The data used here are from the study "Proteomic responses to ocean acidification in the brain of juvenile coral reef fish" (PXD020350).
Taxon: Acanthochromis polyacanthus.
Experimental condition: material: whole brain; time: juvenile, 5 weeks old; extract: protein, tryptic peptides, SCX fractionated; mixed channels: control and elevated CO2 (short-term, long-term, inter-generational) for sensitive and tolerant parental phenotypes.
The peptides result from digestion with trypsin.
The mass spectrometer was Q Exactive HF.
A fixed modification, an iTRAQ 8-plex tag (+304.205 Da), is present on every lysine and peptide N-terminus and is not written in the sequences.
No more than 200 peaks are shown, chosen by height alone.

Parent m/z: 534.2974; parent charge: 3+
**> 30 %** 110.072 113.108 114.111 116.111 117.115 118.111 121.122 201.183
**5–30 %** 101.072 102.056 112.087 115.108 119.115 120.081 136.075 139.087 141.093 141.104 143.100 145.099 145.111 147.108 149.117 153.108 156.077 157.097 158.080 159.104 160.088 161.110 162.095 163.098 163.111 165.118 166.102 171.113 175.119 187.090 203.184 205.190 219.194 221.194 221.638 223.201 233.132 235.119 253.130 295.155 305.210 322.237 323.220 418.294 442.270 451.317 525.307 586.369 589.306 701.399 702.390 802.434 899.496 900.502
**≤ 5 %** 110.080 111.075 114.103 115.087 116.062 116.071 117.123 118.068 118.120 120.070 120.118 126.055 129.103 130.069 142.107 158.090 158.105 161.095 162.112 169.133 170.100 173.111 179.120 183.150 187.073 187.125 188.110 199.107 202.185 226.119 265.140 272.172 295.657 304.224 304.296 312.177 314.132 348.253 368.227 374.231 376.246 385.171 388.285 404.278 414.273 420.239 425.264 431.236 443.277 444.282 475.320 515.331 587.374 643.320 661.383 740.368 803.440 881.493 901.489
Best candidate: HM(+15.99)IPTDALQVR
Estimated probability: 0.99
Runners-up: none
Modifications: oxidation on M2
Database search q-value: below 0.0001
Neutral mass: 1599.870 Da
Residues the ladder does not order: L8-V10
Explained peaks:
- imm. Q, 101.07
- imm. H, 110.07
- imm. H isotope, 111.08
- imm. R-NH3, 112.09
- tag reporter, 113.11
- tag reporter, 114.10
- tag reporter, 114.11
- tag reporter, 115.11
- tag reporter, 116.11
- tag reporter, 117.12
- tag reporter, 118.11
- tag reporter, 118.12
- tag reporter, 119.12
- tag reporter, 120.12
- tag reporter, 121.12
- y1-NH3, 158.09
- y1, 175.12
- b1++, 221.64
- b2++, 295.16
- b2++ isotope, 295.66
- cleaved tag, 305.21
- internal-PTD, 314.13
- internal-PTDA, 385.17
- a1, 414.27
- b1, 442.27
- b1 isotope, 443.28
- b1 2nd isotope, 444.28
- y4, 515.33
- b2-CH4SO, 525.31
- y5, 586.37
- y5 isotope, 587.37
- b2, 589.31
- y6, 701.40
- b3, 702.39
- y7, 802.43
- y7 isotope, 803.44
- y8-H2O, 881.49
- y8, 899.50
- y8 isotope, 900.50